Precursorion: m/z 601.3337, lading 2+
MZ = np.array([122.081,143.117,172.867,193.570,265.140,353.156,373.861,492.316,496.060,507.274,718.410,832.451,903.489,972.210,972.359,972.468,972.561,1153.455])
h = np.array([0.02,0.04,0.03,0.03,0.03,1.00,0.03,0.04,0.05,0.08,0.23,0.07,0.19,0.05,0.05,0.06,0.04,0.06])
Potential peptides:
1. GLQANPEFVVK, 0.90
Modified residues: none; Calculated monoisotopic mass: 1200.6503 Da; Protein: Dynein heavy chain (SS50377_18281, V6LE55); Species: Spironucleus salmonicida; Neutral mass: 1200.653 Da
Fragment ions: 143.117 = a2, 492.316 = y4, 507.274 = y9-H2O^2+, 718.410 = y6, 832.451 = y7, 903.489 = y8

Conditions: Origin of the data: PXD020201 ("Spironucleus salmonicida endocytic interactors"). The specimen is from Spironucleus salmonicida. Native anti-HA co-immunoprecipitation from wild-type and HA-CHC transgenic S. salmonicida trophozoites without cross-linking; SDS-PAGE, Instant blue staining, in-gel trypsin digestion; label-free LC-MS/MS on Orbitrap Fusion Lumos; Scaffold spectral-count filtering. Experimental condition: extract: native anti-HA co-immunoprecipitation eluate. Proteolysis: trypsin. Data were collected on Orbitrap Fusion Lumos.